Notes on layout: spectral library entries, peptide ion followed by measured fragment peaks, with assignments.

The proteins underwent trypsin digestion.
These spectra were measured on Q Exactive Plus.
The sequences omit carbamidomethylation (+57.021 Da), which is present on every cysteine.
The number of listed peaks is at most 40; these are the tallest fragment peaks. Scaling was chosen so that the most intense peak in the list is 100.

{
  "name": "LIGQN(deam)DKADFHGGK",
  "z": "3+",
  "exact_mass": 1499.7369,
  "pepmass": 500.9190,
  "ions": [[110.072, 14, "immonium H"], [119.081, 7], [129.102, 16, "y1-18"], [130.086, 6, "y1-17"], [131.082, 7, "y3(2+)"], [136.076, 96], [147.113, 10, "y1"], [159.076, 5], [169.061, 4], [175.119, 7], [181.097, 5], [186.087, 7], [187.107, 100, "y2-17"], [193.097, 81], [199.180, 31, "a2"], [209.091, 5], [215.102, 8], [221.091, 8], [226.118, 5], [235.118, 5], [244.165, 5], [254.150, 6], [261.156, 16, "y3"], [286.174, 7], [398.214, 4, "y4"], [431.261, 4], [435.224, 5], [531.301, 5], [535.294, 15], [545.277, 5, "y5"], [558.302, 9], [611.318, 6], [637.793, 12, "y12(2+)"], [639.828, 63], [643.822, 6], [660.308, 6, "y6"], [694.325, 5, "y13(2+)"], [731.345, 8, "y7"], [955.473, 6], [1089.487, 5, "y10"]]
}
Conf.: probable, 85%
Alternative assignments: LIGQ(deam)NDKADFHGGK (outside chance, 10%)